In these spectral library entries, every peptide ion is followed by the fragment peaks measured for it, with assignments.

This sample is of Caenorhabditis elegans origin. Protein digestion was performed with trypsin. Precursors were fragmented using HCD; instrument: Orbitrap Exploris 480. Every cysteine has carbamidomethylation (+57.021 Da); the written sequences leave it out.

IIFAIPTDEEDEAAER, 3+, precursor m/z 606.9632
- (136.075 12%)
- (141.635 10%)
- (148.887 10%)
- (171.112 20%)
- (175.118 37%) y1
- (199.179 86%) a2
- (219.111 22%) int(FA)
- (227.174 60%) b2
- (245.078 23%) int(DE)
- (267.111 13%)
- (296.120 17%) int(PTD-H2O)
- (304.160 16%) y2
- (314.135 24%) int(PTD)
- (332.195 45%) int(IFA)
- (374.116 13%) int(DEE)
- (374.242 37%) b3
- (375.198 34%) y3
- (417.282 23%) a4
- (443.176 22%) int(PTDE)
- (444.293 22%)
- (445.279 100%) b4
- (446.225 56%)
- (544.223 11%)
- (557.370 21%)
- (558.363 16%) b5
- (575.275 47%) y5
- (622.255 24%) y11-H2O^2
- (631.259 41%) y11^2
- (687.243 15%) int(PTDEED)
- (690.304 75%) y6
- (819.343 39%) y7
- (930.396 15%)
- (948.386 25%) y8
- (1063.414 32%) y9
- (1164.441 16%)
- (1261.491 33%)
- (1262.536 15%)
Chance of being right: 0.99